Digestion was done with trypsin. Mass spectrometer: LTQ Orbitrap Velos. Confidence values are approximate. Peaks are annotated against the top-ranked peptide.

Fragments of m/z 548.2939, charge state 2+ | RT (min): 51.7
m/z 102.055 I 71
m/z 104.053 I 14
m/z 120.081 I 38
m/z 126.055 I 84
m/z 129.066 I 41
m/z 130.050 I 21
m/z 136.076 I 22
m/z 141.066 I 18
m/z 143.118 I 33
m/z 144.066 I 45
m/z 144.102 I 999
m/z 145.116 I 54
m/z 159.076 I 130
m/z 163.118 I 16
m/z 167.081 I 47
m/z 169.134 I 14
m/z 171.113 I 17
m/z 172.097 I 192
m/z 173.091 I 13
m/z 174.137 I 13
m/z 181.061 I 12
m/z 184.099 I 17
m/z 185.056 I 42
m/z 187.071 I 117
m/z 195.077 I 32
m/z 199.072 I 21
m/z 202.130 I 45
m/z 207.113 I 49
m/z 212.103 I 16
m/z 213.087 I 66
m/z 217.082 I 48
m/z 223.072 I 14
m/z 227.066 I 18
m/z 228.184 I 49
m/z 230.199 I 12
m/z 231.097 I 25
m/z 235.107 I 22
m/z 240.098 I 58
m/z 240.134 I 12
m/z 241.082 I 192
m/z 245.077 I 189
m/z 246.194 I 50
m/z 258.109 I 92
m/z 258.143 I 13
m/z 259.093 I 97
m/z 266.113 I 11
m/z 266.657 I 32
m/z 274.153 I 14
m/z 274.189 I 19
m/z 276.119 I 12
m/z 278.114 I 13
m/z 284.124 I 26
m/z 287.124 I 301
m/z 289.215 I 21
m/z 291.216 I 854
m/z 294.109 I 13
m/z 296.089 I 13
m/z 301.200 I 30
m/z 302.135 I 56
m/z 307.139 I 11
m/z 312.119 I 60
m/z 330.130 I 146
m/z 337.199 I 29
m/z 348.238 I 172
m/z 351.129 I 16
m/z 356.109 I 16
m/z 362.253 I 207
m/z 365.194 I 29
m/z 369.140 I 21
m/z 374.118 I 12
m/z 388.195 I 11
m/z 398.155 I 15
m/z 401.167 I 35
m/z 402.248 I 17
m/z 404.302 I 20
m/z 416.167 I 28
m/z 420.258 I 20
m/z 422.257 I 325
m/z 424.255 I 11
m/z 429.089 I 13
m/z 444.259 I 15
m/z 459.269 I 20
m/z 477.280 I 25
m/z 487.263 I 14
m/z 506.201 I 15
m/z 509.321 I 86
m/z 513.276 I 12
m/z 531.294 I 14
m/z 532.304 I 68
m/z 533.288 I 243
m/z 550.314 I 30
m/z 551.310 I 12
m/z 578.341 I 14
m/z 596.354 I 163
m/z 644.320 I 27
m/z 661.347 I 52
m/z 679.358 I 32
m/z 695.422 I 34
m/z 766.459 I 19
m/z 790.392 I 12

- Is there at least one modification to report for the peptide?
  Yes. Modification entry: acetylation on the N-terminus and an iTRAQ 4-plex tag on K9.

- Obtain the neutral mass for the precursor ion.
  1094.573 Da, i.e. (m/z − 1.00728) × 2.

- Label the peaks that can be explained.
  immonium F (120.081) | b1 (144.066) | a2 (231.097) | AVS-H2O internal (240.134) | b2-H2O (241.082) | DAA internal (258.109) | AVS internal (258.143) | b2 (259.093) | y1-NH3 (274.189) | y1 (291.216) | a3 (302.135) | b3-H2O (312.119) | b3 (330.130) | y2 (362.253) | b4 (401.167) | y3 (509.321) | y4-H2O (578.341) | y4 (596.354) | y5 (695.422) | y6 (766.459)

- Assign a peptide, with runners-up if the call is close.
  [Acetyl]-TDAAVSFAK[iTRAQ4plex] 99%

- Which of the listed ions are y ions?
  y1, y2, y3, y4, y5 and y6.